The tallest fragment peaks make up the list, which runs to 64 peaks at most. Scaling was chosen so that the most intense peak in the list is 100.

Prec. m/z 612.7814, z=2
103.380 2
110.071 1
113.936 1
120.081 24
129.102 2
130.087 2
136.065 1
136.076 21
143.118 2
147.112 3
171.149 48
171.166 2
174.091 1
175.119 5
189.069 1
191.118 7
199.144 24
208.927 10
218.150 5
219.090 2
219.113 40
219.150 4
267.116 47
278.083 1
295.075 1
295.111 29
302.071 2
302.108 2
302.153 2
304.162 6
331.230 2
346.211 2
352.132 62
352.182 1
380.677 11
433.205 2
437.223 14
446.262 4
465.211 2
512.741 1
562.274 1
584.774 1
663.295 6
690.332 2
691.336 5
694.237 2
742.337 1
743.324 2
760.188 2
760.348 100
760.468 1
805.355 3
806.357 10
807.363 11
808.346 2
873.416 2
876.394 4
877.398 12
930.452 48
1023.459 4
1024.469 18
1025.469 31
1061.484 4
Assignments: 136.076 = imm Y | 175.119 = y(1) | 189.069 = MG internal | 267.116 = a(2) | 295.111 = b(2) | 302.153 = MGL internal | 304.162 = y(2) | 352.132 = b(3) | 380.677 = y(6)^2+ | 433.205 = y(3) | 437.223 = y(7)^2+ | 465.211 = b(4) | 562.274 = b(5) | 663.295 = y(5) | 742.337 = y(6)-18 | 743.324 = y(6)-17 | 760.348 = y(6) | 930.452 = y(8) | 1061.484 = y(9)
Call: YMGLPTEEER (confidence 99%)
Precursor error: -0.8 ppm
Explained intensity: 54%
Stretches of unproven order: T6-E7
Probable second peptide in the scan: VVFADEDDIAK/2 at m/z 611.30, with 147.112 = y(1) | 199.144 = b(2) | 218.150 = y(2) | 346.211 = b(3) | 446.262 = y(4) | 690.332 = y(6) | 805.355 = y(7) | 876.394 = y(8) | 1023.459 = y(9)

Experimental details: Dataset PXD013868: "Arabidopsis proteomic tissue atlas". Derived from Arabidopsis thaliana. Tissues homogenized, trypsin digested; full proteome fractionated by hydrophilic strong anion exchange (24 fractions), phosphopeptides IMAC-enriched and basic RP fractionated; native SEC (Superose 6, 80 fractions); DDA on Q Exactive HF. Conditions of this sample: strain: Columbia-0; genotype: wild type. The proteins were cleaved with trypsin. The measurements used Q Exactive HF as the mass spectrometer and HCD for fragmentation.